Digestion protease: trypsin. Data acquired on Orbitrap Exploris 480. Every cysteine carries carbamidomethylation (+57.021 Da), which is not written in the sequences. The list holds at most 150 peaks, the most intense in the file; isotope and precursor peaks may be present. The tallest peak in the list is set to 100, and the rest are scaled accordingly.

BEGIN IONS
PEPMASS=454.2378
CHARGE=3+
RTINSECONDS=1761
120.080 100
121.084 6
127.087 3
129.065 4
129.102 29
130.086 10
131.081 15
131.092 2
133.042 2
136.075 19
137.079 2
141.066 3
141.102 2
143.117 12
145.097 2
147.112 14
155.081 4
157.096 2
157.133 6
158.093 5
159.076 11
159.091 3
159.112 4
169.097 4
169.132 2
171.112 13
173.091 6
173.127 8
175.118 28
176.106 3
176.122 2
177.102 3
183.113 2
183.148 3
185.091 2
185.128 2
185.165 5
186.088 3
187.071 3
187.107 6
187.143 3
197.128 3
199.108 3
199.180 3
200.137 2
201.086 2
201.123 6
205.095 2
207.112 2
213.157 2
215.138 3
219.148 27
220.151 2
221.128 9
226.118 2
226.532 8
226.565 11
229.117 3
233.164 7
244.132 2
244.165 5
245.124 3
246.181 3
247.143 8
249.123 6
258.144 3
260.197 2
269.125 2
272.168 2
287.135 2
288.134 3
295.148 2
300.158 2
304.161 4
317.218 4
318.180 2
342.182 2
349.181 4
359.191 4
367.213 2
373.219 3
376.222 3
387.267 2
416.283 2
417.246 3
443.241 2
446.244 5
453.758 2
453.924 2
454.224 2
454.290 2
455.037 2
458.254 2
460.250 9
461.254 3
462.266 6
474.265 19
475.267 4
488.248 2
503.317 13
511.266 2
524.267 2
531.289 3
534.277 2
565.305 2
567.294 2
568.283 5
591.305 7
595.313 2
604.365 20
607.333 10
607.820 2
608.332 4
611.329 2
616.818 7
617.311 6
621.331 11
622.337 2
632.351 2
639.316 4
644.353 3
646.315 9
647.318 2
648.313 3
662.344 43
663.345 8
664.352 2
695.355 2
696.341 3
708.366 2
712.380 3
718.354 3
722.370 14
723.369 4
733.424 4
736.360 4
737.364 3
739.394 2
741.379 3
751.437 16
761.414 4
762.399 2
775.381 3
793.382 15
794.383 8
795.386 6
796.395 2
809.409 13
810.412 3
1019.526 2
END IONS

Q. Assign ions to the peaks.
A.
* 175.118 = y1
* 304.161 = y2
* 417.246 = y3
* 474.265 = y4
* 621.331 = y5
* 722.370 = y6
* 1019.526 = y9
* 616.818 = y11++
* 129.065 = b2
* 186.088 = b3
* 342.182 = b4
* 568.283 = b6
* 639.316 = b7
* 287.135 = y2-NH3
* 607.820 = y11-H2O++
* 158.093 = a3
* 318.180 = int(FGI)
* 120.080 = immonium F
* 121.084 = immonium F iso1
* 176.122 = y1 iso1
* 475.267 = y4 iso1
* 622.337 = y5 iso1
* 723.369 = y6 iso1

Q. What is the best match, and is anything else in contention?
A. GAGRPEATFGIER
ID confidence: very strong, 99%
Competing matches: none close

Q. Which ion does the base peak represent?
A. m/z 120.080 is due to immonium F, that is, the immonium ion of phenylalanine.